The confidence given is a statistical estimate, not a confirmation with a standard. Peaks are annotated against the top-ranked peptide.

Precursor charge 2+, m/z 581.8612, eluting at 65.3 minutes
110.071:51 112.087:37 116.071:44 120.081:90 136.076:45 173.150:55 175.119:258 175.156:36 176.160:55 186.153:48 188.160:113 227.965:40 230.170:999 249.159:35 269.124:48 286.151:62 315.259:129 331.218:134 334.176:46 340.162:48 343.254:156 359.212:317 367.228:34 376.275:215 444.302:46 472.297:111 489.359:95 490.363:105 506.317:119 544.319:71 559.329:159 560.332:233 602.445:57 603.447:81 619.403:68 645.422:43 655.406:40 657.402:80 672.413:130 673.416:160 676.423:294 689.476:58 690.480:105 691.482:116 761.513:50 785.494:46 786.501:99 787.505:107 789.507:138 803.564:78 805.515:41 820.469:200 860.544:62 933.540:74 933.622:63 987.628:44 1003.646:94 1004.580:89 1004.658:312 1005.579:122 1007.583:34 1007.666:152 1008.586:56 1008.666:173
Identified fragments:
- y1, 175.119
- y5, 544.319
- y6, 657.402
- y7, 820.469
- b1, 343.254
- b2, 506.317
- b3, 619.403
- b4, 676.423
- b5, 789.507
- b6, 860.544
- y2-NH3, 286.151
- a1, 315.259
- a5, 761.513
- internal YLG, 334.176
- R-NH3 immonium, 112.087
- Y immonium, 136.076
- cleaved tag, 230.170
First choice: [TMT6plex]-IYLGLAQR (confident, 99%)
Molecular formula: C51[13C]4H92N13[15N]O13
Calculated mass: 1161.7073 Da
Precursor error: +0.5 ppm
Backbone bonds with an ion: 7 of 7
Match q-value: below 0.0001
Protein match: Phagocyte signaling-impaired protein (psidin, Q9VDQ7)
Location: 175-182
Protein's organism: Drosophila melanogaster
Precursor neutral mass: 1161.708 Da

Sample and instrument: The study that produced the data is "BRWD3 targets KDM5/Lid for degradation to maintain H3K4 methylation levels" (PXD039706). Sampled organism(s): Drosophila melanogaster. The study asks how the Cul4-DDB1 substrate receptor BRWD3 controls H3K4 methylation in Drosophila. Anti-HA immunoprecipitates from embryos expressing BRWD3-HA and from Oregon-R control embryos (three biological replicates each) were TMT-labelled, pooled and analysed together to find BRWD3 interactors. Conditions of this sample: material: embryos; time: 18-24 h after egg laying; extract: anti-HA immunoprecipitation; mixed conditions: BRWD3-HA IP and Oregon-R control IP, 3 replicates each. Digested with trypsin. Fragmentation was carried out by HCD, with Orbitrap Fusion as the instrument.